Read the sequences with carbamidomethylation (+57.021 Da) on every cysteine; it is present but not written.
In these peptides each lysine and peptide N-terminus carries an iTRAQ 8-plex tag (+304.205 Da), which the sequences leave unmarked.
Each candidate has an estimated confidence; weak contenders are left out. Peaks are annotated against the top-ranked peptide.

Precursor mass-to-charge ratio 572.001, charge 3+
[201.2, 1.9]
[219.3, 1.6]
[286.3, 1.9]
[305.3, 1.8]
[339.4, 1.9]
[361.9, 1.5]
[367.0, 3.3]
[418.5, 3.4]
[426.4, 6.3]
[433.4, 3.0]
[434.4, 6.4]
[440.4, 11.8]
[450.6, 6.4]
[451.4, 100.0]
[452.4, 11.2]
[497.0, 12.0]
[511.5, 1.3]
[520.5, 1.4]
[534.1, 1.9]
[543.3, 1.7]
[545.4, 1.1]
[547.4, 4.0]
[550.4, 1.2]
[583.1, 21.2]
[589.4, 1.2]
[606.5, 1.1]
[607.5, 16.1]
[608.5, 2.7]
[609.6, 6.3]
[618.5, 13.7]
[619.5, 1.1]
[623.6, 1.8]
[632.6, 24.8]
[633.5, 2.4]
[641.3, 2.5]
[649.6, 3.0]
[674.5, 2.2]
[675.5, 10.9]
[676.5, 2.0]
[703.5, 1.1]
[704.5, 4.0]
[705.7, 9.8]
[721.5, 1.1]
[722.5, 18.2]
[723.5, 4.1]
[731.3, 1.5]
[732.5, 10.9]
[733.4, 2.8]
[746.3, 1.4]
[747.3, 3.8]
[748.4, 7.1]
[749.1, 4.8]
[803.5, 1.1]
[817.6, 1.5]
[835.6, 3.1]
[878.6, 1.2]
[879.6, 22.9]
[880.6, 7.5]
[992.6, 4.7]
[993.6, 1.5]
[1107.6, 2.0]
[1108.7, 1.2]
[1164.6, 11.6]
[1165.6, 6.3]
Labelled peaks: 451.4 (y(1)+), 632.6 (b(9)++), 879.6 (b(5)+), 583.1 (b(8)++), 722.5 (y(4)+), 607.5 (y(3)+), 497.0 (b(6)++), 440.4 (b(5)++), 1164.6 (b(8)+), 452.4 (y(1)+ isotope), 732.5 (b(4)+), 675.5 (b(3)+), 880.6 (b(5)+ isotope), 434.4 (b(1)+), 1165.6 (b(8)+ isotope), 992.6 (b(6)+), 723.5 (y(4)+ isotope), 547.4 (b(2)+), 418.5 (y(5)++), 835.6 (y(5)+), 433.4 (y(1)-H2O+), 733.4 (b(4)+ isotope), 608.5 (y(3)+ isotope), 1107.6 (b(7)+), 676.5 (b(3)+ isotope), 993.6 (b(6)+ isotope), 1108.7 (b(7)+ isotope)
Leading candidate: ELQGFLDGVK (0.99)
Formula: C64[13C]14H128N18[15N]2O22; Calculated mass: 1712.9922 Da; Cleavages seen: 9 of 9; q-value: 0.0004; Neutral mass: 1712.981 Da; Order not fixed by the main ion series: none

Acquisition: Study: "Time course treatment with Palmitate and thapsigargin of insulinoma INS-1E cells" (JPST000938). Species of origin: Rattus rattus. Sample conditions: material: INS-1E insulinoma cells; strain: INS-1E. The proteins had been digested by trypsin. Tandem mass spectra were obtained on LTQ Orbitrap Velos by means of CID fragmentation. Fragment m/z values are accurate only to about 0.5.